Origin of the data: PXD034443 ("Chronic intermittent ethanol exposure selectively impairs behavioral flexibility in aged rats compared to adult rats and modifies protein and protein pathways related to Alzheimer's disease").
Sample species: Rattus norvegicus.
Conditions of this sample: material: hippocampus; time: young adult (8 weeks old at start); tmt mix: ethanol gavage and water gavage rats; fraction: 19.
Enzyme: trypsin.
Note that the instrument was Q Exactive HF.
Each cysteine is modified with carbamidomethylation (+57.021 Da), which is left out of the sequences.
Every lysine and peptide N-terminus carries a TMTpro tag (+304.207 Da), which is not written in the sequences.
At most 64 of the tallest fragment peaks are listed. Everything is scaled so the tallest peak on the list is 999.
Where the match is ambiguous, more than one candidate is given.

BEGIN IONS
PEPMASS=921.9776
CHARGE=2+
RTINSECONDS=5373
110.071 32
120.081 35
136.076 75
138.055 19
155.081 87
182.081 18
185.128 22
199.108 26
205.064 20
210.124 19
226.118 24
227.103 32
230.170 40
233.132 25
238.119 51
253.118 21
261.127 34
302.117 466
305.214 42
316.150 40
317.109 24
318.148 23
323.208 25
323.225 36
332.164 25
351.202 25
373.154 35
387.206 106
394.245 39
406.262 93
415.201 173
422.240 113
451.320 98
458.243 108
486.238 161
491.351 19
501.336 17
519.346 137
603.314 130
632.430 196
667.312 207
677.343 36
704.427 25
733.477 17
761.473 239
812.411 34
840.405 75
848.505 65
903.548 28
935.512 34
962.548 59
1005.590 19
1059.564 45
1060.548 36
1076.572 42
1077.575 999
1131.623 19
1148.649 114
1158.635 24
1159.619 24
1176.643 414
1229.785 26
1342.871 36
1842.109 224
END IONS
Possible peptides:
* TILESNDVP[Oxidation]GMLAY | more likely than not
* TILESNDVPGM[Oxidation]LAY | less likely
The fragments leave the site open.
Protein: 26S proteasome non-ATPase regulatory subunit 1 (Psmd1, O88761) | Species: Rattus norvegicus
Annotation under the best match:
- immonium Y, 136.076
- y1, 182.081
- internal LA, 185.128
- y2, 253.118
- internal P[Oxidation]GM, 302.117
- intact tag, 305.214
- internal SND, 317.109
- b1, 406.262
- internal P[Oxidation]GML, 415.201
- internal P[Oxidation]GMLA, 486.238
- a2, 491.351
- b2-H2O, 501.336
- b2, 519.346
- b3, 632.430
- y6, 667.312
- a4, 733.477
- b4, 761.473
- b5, 848.505
- b6, 962.548
- b7-H2O, 1059.564
- b7-NH3, 1060.548
- b7, 1077.575
- a8, 1148.649
- b8-H2O, 1158.635
- b8-NH3, 1159.619
- b8, 1176.643